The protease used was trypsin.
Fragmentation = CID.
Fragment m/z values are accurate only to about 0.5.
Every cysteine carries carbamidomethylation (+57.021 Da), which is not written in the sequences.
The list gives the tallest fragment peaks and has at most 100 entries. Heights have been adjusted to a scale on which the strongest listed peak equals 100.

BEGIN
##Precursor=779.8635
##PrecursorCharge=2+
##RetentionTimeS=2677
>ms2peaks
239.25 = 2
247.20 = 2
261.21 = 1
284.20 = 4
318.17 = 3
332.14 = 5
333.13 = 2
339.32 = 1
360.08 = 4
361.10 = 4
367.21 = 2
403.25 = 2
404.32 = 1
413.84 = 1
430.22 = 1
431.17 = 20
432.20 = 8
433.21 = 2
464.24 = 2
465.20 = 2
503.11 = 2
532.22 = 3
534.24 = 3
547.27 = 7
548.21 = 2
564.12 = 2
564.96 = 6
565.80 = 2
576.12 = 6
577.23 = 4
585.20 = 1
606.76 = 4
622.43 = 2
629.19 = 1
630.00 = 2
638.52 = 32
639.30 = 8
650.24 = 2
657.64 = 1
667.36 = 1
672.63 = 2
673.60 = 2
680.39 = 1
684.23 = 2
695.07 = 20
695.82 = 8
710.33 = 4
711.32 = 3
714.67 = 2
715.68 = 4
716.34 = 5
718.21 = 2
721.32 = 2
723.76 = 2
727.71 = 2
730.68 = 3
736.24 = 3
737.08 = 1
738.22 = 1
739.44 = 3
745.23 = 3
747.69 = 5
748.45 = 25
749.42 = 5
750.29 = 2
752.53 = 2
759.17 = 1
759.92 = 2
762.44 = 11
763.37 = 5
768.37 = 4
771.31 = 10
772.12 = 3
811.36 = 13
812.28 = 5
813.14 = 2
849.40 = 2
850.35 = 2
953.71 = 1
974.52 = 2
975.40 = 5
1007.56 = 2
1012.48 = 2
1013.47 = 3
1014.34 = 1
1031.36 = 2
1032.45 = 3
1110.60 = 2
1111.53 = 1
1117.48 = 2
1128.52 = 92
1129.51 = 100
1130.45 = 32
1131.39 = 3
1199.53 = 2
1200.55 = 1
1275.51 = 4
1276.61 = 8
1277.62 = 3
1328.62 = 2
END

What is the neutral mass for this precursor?
(m/z − 1.00728) × 2 = 1557.712 Da.

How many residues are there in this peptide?
14 residues in total.

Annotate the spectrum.
1128.52 (y10); 638.52 (y11++); 748.45 (b7); 431.17 (b4); 695.07 (y12++); 811.36 (y7); 432.20 (b4 iso1); 547.27 (y5); 749.42 (b7 iso1); 812.28 (y7 iso1); 1275.51 (y11); 710.33 (y6); 284.20 (b3); 1013.47 (y9-H2O); 1031.36 (y9); 1012.48 (b9); 849.40 (b8); 548.21 (y5 iso1); 850.35 (b8 iso1); 1014.34 (y9-H2O iso1)

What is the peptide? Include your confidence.
1. VAIM(+15.99)PGYTYGEEGR (0.99)